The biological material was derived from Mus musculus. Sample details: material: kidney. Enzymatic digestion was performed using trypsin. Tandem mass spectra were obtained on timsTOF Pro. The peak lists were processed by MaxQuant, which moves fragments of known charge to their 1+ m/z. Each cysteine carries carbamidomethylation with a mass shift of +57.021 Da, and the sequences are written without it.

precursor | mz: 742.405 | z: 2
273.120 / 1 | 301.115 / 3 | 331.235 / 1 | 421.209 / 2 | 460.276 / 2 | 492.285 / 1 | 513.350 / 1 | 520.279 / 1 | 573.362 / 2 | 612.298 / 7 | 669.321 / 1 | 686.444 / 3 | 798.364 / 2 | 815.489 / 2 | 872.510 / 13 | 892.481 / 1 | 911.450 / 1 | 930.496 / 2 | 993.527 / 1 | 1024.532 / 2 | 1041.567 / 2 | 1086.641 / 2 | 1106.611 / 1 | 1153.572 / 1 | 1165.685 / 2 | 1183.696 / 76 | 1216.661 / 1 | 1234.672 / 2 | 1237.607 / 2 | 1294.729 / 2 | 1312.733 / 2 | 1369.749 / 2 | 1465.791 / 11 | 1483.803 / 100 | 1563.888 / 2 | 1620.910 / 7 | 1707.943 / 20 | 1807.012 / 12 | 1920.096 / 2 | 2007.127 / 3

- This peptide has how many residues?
  14 residues long.

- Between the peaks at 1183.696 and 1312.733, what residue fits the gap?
  They sit 129.037 apart, and that matches glutamate (E) (residue mass 129.043).

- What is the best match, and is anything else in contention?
  #1 GGGEPK(hib)GELLEAIK (confidence 0.90)

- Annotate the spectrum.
  273.120	a4
301.115	b4
331.235	y3
460.276	y4
573.362	y5
612.298	b6
669.321	b7
686.444	y6
798.364	b8
815.489	y7
872.510	y8
911.450	b9
1024.532	b10
1086.641	y9
1153.572	b11
1165.685	y10-H2O
1183.696	y10
1294.729	y11-H2O
1312.733	y11
1369.749	y12
1483.803	precursor

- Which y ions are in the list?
  y3, y4, y5, y6, y7, y8, y9, y10, y11 and y12.